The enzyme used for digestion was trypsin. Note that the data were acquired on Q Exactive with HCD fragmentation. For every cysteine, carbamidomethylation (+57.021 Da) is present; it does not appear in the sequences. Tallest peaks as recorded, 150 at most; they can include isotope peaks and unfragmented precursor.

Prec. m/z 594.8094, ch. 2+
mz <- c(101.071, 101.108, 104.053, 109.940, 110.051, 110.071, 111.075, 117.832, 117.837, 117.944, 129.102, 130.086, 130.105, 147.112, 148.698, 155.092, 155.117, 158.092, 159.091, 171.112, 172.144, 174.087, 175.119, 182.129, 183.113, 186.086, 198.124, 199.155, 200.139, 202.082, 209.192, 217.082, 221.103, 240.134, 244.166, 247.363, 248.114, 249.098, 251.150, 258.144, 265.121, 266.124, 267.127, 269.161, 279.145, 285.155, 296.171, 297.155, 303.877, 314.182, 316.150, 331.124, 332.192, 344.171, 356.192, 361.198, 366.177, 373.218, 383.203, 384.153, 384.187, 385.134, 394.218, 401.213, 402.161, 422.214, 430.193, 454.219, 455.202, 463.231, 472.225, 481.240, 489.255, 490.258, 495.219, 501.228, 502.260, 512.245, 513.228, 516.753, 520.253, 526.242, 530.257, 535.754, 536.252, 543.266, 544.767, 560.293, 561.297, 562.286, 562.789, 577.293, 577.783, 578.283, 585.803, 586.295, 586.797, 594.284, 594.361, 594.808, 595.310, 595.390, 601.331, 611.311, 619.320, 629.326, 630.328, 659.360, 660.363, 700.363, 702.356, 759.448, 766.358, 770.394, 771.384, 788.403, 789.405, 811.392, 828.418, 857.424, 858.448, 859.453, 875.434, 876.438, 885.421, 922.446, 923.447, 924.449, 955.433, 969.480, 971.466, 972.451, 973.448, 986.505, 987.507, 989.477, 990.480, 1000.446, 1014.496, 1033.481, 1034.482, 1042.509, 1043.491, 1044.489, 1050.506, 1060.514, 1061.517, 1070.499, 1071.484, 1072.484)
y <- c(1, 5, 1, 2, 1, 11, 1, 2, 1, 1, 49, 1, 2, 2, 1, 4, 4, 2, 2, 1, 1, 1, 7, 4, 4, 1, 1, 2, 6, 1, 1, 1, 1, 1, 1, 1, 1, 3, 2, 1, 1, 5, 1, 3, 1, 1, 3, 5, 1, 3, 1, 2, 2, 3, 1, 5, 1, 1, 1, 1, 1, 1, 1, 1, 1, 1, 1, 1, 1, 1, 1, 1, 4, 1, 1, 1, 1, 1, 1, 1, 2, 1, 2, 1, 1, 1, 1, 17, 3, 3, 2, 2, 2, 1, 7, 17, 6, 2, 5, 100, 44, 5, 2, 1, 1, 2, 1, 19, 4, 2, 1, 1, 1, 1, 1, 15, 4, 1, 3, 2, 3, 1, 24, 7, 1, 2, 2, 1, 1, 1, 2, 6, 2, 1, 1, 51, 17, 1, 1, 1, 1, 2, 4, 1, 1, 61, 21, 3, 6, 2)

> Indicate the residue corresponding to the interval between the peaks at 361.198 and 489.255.
They sit 128.057 apart, and that matches glutamine (Q) (residue mass 128.059).

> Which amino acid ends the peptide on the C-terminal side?
Arginine, R.

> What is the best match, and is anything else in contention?
1) KANSEVAQWR 99%

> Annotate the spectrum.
{"594.808": "precursor(2+)", "1060.514": "y9", "989.477": "y8", "595.310": "precursor(2+) M+1", "875.434": "y7", "1061.517": "y9 M+1", "659.360": "y5", "560.293": "y4", "586.295": "precursor-17(2+)", "990.480": "y8 M+1", "788.403": "y6", "175.119": "y1", "876.438": "y7 M+1", "585.803": "precursor-18(2+)", "586.797": "precursor-17(2+) M+1", "200.139": "b2", "972.451": "y8-17", "361.198": "y2", "297.155": "b3-17", "101.108": "a1", "489.255": "y3", "660.363": "y5 M+1", "183.113": "b2-17", "1043.491": "y9-17", "789.405": "y6 M+1", "182.129": "b2-18", "344.171": "y2-17", "314.182": "b3", "296.171": "b3-18", "561.297": "y4 M+1", "828.418": "b8", "530.257": "b5", "629.326": "b6", "973.448": "y8-17 M+1", "159.091": "imm W", "700.363": "b7", "1042.509": "y9-18", "857.424": "y7-18", "601.331": "a6", "158.092": "y1-17", "331.124": "internal NSE", "971.466": "y8-18", "513.228": "b5-17", "512.245": "b5-18", "186.086": "internal AN", "770.394": "y6-18", "472.225": "y3-17", "383.203": "b4-18", "401.213": "b4", "1014.496": "b9", "384.187": "b4-17", "202.082": "internal NS", "986.505": "a9", "543.266": "y4-17", "1044.489": "y9-17 M+1", "172.144": "a2", "502.260": "a5", "811.392": "b8-17", "101.071": "imm Q", "402.161": "internal ANSE", "316.150": "internal SEV", "611.311": "b6-18", "171.112": "internal VA", "490.258": "y3 M+1", "217.082": "internal SE", "174.087": "internal NS-28", "987.507": "a9 M+1", "430.193": "internal NSEV", "373.218": "a4", "630.328": "b6 M+1"}

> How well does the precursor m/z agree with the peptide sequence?
Theoretical m/z 594.8096; mass error -0.4 ppm.